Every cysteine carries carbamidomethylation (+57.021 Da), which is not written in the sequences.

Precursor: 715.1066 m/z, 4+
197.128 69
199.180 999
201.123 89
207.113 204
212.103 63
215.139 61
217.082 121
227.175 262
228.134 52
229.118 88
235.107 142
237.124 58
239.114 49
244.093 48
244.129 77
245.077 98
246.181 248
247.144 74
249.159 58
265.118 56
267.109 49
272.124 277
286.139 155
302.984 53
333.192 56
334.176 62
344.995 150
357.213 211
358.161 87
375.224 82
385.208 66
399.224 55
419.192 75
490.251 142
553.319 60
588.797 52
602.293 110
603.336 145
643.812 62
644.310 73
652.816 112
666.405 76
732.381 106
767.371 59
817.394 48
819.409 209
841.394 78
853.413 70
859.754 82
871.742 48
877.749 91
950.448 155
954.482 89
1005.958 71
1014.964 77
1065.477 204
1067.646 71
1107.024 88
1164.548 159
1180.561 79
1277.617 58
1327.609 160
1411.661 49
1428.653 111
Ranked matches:
1) IIGDVFGKYGIEHTYVDMSELDEVK	secure
Modifications: none | Molecular formula: C129H197N29O42S | Share of listed intensity explained: 71% | Bond coverage: 16 of 24 | Source protein: Cys/Met metabolism PLP-dependent enzyme (mccB, C7GD73) | Location: 119-143 | Organism: Roseburia intestinalis | Measured neutral mass: 2856.397 Da | Residues the ladder does not order: G7-H13, V24-K25
Fragment ions:
197.128 69 ?
199.180 999 a2
201.123 89 int(LD-CO)
207.113 204 ?
212.103 63 ?
215.139 61 ?
217.082 121 int(SE)
227.175 262 b2
228.134 52 ?
229.118 88 int(LD)
235.107 142 ?
237.124 58 int(TY-CO)
239.114 49 int(HT)
244.093 48 ?
244.129 77 ?
245.077 98 int(DE)
246.181 248 y2
247.144 74 int(VF)
249.159 58 ?
265.118 56 int(TY)
267.109 49 int(EH)
272.124 277 int(GDV)
286.139 155 int(IGD)
302.984 53 ?
333.192 56 int(FGK)
334.176 62 int(YGI)
344.995 150 ?
357.213 211 y3-H2O
358.161 87 int(ELD)
375.224 82 y3
385.208 66 int(IGDV)
399.224 55 b4
419.192 75 int(GDVF)
490.251 142 y4
553.319 60 ?
588.797 52 ?
602.293 110 ?
603.336 145 y5
643.812 62 ?
644.310 73 y22++++
652.816 112 ?
666.405 76 ?
732.381 106 y6
767.371 59 ?
817.394 48 ?
819.409 209 y7
841.394 78 ?
853.413 70 ?
859.754 82 ?
871.742 48 ?
877.749 91 y23+++
950.448 155 y8
954.482 89 b17++
1005.958 71 y17-NH3++
1014.964 77 ?
1065.477 204 y9
1067.646 71 ?
1107.024 88 y19++
1164.548 159 y10
1180.561 79 y20++
1277.617 58 ?
1327.609 160 y11
1411.661 49 ?
1428.653 111 y12

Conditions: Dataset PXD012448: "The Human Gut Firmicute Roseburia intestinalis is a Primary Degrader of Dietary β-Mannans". Organism of origin: Roseburia intestinalis L1-82. The study asks how the gut Firmicute Roseburia intestinalis degrades dietary β-mannans. Cultures grown on YCFA with glucose or acetylated galactoglucomannan (AcGGM) as sole carbon source were compared by label-free proteomics of gel-fractionated proteins. Recorded for this sample: strain: L1-82; genome: PRJNA30005; medium: YCFA with 0.5% glucose; time: mid-exponential phase. Proteolysis: trypsin. For these measurements the instrument was Q Exactive and fragmentation was done by HCD.